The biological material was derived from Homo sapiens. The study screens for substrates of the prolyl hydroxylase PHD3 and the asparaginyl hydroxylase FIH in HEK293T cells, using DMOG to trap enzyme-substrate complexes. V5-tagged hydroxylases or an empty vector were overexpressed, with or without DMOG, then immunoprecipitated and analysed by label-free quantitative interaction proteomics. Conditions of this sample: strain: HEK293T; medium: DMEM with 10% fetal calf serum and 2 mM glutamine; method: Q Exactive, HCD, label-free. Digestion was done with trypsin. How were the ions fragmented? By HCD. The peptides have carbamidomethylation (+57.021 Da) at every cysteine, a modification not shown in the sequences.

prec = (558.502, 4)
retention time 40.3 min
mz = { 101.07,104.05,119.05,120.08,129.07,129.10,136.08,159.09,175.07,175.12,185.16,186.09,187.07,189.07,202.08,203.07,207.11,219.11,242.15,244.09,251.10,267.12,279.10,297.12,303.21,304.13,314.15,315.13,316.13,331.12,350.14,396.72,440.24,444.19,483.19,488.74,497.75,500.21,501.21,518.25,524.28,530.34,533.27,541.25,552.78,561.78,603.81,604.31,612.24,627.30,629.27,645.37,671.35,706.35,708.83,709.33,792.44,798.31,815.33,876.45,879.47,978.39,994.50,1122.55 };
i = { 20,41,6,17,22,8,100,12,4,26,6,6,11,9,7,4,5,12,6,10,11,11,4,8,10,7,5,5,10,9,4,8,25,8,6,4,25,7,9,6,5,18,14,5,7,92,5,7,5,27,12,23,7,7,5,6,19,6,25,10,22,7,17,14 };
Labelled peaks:
m/z 175.12: y1 +R
m/z 303.21: y2 +K
m/z 530.34: y4 +NI
m/z 645.37: y5 +D
m/z 792.44: y6 +F
m/z 396.72: y6(2+)
m/z 879.47: y7 +S
m/z 440.24: y7(2+)
m/z 994.50: y8 +D
m/z 497.75: y8(2+)
m/z 533.27: y9(2+) +A
m/z 1122.55: y10 +G
m/z 561.78: y10(2+)
m/z 627.30: y11(2+) +M
m/z 708.83: y12(2+) +Y
m/z 316.13: b2 +WE
m/z 444.19: b3 +Q
m/z 501.21: b4 +G
m/z 629.27: b5 +Q
m/z 815.33: b7 +AD
m/z 978.39: b8 +Y
m/z 488.74: y8-H2O(2+)
m/z 552.78: y10-H2O(2+)
m/z 612.24: b5-NH3
m/z 798.31: b7-NH3
m/z 129.07: GA internal
m/z 175.07: DS-CO internal
m/z 186.09: QG internal
m/z 187.07: AD internal
m/z 189.07: MG internal
m/z 203.07: DS internal
m/z 244.09: GAD internal
m/z 251.10: DY-CO internal
m/z 279.10: DY internal
m/z 314.15: QGQ internal
m/z 331.12: GADS internal
m/z 350.14: ADY internal
m/z 101.07: imm(Q)
m/z 104.05: imm(M)
m/z 120.08: imm(F)
m/z 136.08: imm(Y)
m/z 159.09: imm(W)
m/z 709.33: y12(2+) 13C
Best hit: WEQGQADYMGADSFDNIKR - 99%
Elemental formula: C96H139N27O33S; Intensity explained: 84%; Protein: Glycogenin-1 (GYG1, P46976); Location: 325-343; Species: Homo sapiens; Measured neutral mass: 2229.979 Da; Order taken from the database: W1-E2, A6-D7, N16-I17